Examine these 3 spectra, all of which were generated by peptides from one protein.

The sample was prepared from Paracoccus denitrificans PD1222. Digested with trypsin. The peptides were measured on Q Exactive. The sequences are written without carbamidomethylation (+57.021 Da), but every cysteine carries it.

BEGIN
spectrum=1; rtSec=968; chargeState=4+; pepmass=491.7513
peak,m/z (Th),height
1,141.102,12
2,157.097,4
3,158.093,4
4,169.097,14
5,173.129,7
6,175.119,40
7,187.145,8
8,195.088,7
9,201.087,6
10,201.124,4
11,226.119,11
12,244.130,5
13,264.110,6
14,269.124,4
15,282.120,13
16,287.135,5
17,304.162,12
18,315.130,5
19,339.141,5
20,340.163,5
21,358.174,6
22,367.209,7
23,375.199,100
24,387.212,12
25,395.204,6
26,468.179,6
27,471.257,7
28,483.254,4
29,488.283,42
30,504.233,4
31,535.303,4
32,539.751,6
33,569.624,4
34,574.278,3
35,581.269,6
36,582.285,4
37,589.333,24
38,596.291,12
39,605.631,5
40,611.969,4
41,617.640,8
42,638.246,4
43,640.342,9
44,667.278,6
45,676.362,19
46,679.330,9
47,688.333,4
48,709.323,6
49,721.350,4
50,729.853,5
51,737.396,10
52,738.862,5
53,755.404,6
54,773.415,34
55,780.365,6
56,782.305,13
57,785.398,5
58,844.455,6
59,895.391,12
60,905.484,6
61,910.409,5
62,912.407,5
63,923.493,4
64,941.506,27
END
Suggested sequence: ISGHGEQADKPAPSTIAER
Confidence: 99%
Peak assignments: {"internal PA-CO": 141.102, "y1-NH3": 158.093, "internal PA": 169.097, "a2": 173.129, "y1": 175.119, "internal GH": 195.088, "internal AE": 201.087, "b2": 201.124, "internal DK": 244.130, "internal SGH-H2O": 264.110, "internal SGH": 282.120, "y2-NH3": 287.135, "y2": 304.162, "internal GEQ": 315.130, "internal SGHG": 339.141, "y3-NH3": 358.174, "a4": 367.209, "y3": 375.199, "y7++": 387.212, "b4": 395.204, "y9++": 471.257, "y4": 488.283, "y10++": 535.303, "y16+++": 569.624, "b6": 581.269, "y5": 589.333, "b12++": 596.291, "y18+++": 617.640, "y6": 676.362, "b14-H2O++": 679.330, "b14++": 688.333, "b7": 709.323, "b15-H2O++": 729.853, "b15++": 738.862, "y7-H2O": 755.404, "y7": 773.415, "b8": 780.365, "y15++": 785.398, "y8": 844.455, "b9": 895.391, "y9-H2O": 923.493, "y9": 941.506}

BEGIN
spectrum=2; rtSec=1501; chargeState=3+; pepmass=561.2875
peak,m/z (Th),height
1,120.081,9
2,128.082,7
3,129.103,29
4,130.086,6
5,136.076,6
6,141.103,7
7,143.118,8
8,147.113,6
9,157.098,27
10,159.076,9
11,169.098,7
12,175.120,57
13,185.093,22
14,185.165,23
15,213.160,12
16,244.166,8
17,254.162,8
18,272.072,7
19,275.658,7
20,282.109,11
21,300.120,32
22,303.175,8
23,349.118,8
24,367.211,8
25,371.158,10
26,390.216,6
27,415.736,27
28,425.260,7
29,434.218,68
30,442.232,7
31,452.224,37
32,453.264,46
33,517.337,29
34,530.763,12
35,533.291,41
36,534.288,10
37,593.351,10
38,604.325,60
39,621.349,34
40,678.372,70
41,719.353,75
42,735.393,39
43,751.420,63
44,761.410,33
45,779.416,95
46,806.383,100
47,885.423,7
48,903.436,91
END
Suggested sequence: RPQAPAGTPSDAVMQR
Confidence: 99%
Peak assignments: {"internal AP-CO": 141.103, "internal PS-CO": 157.098, "internal GT": 159.076, "internal AP": 169.098, "y1": 175.120, "internal PS": 185.093, "b2": 254.162, "b5++": 275.658, "internal PSD-H2O": 282.109, "internal PSD": 300.120, "y2": 303.175, "internal PSDA": 371.158, "b8++": 390.216, "a4": 425.260, "y3": 434.218, "y8++": 452.224, "b4": 453.264, "b11-H2O++": 530.763, "y4": 533.291, "a6": 593.351, "y5": 604.325, "b6": 621.349, "b7": 678.372, "y6": 719.353, "a8": 751.420, "b8-H2O": 761.410, "b8": 779.416, "y7": 806.383, "y8-H2O": 885.423, "y8": 903.436}

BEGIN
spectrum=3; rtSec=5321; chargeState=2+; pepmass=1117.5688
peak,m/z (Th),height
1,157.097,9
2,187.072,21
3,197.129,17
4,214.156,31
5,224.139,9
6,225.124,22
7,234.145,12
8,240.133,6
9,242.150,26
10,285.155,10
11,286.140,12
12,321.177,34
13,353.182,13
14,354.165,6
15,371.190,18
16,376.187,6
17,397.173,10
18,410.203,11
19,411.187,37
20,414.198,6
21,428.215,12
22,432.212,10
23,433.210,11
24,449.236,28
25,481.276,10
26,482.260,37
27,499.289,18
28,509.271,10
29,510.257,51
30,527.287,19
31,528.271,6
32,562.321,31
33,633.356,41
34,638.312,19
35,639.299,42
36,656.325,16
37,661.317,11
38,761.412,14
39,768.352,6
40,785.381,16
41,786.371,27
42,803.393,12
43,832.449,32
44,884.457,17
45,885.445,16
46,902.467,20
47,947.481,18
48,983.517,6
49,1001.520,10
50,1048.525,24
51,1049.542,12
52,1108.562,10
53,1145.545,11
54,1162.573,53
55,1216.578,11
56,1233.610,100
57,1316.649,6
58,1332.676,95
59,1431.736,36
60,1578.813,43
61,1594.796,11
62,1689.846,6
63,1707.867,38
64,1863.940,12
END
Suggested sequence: QLEGVEFVVANTDAQALQSSK
Confidence: 99%
Peak assignments: {"internal GV": 157.097, "internal EG": 187.072, "a2": 214.156, "b2-H2O": 224.139, "b2-NH3": 225.124, "y2": 234.145, "b2": 242.150, "internal VAN": 285.155, "internal EGV": 286.140, "y3": 321.177, "b3-H2O": 353.182, "b3-NH3": 354.165, "b3": 371.190, "internal VEF": 376.187, "b4-H2O": 410.203, "b4-NH3": 411.187, "b4": 428.215, "y4-NH3": 432.212, "internal GVEF": 433.210, "y4": 449.236, "a5": 499.289, "b5-H2O": 509.271, "b5-NH3": 510.257, "b5": 527.287, "y5": 562.321, "y6": 633.356, "b6-H2O": 638.312, "b6-NH3": 639.299, "b6": 656.325, "y7": 761.412, "b7-H2O": 785.381, "b7-NH3": 786.371, "b7": 803.393, "y8": 832.449, "b8-H2O": 884.457, "b8-NH3": 885.445, "b8": 902.467, "y9": 947.481, "b9-H2O": 983.517, "b9": 1001.520, "y10": 1048.525, "p-H2O++": 1108.562, "y11-NH3": 1145.545, "y11": 1162.573, "y12-NH3": 1216.578, "y12": 1233.610, "y13": 1332.676, "y14": 1431.736, "y15": 1578.813, "y16-H2O": 1689.846, "y16": 1707.867, "y18": 1863.940}

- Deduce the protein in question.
  Cell division protein FtsZ (ftsZ, A1BAK7).

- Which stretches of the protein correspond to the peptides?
  QLEGVEFVVANTDAQALQSSK (39-59), RPQAPAGTPSDAVMQR (425-440), ISGHGEQADKPAPSTIAER (485-503).

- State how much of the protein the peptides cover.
  Coverage 10% (56/544 residues).